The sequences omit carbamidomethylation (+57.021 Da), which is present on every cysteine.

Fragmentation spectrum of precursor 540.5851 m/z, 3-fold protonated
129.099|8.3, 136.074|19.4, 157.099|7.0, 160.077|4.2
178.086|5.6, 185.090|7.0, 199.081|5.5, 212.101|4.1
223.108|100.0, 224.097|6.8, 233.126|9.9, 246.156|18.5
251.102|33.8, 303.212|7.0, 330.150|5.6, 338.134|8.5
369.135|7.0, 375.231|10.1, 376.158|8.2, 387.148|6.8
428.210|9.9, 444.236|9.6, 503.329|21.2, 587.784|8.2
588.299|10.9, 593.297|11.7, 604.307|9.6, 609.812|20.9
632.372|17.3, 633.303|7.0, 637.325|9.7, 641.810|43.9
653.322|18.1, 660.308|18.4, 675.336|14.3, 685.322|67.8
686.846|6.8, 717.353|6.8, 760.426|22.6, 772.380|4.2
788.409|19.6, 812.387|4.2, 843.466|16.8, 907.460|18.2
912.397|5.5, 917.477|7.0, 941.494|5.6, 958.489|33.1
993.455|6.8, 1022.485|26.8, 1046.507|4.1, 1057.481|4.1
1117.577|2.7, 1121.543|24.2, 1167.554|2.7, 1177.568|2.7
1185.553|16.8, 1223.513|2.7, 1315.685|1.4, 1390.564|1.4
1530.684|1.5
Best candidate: SYSPYDM(ox)QESIRK
Conf.: firm, 99%
Modifications: oxidation on M7; Formula: C69H106N18O25S; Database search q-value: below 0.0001; Order taken from the database: S1-Y2, S10-I11, R12-K13
Matched peaks:
imm. Y	136.074
internal-SP	185.090
a2	223.108
b2	251.102
y2	303.212
b3	338.134
y10+++	428.210
y4	503.329
y10-CH4SO++	609.812
y5	632.372
y10-NH3++	633.303
y10++	641.810
y11-CH4SO++	653.322
y11++	685.322
y6	760.426
y7-CH4SO	843.466
y7	907.460
y8-CH4SO	958.489
y8	1022.485
y9-H2O	1167.554
y9	1185.553

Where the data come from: Material from Cyprinus carpio was analysed. Conditions of this sample: material: skin mucus; treatment: Ichthyophthirius multifiliis exposure by cohabitation; time: 9 days post-exposure; group: exposed 9 days. The peptides result from digestion with trypsin. Run on TripleTOF 5600.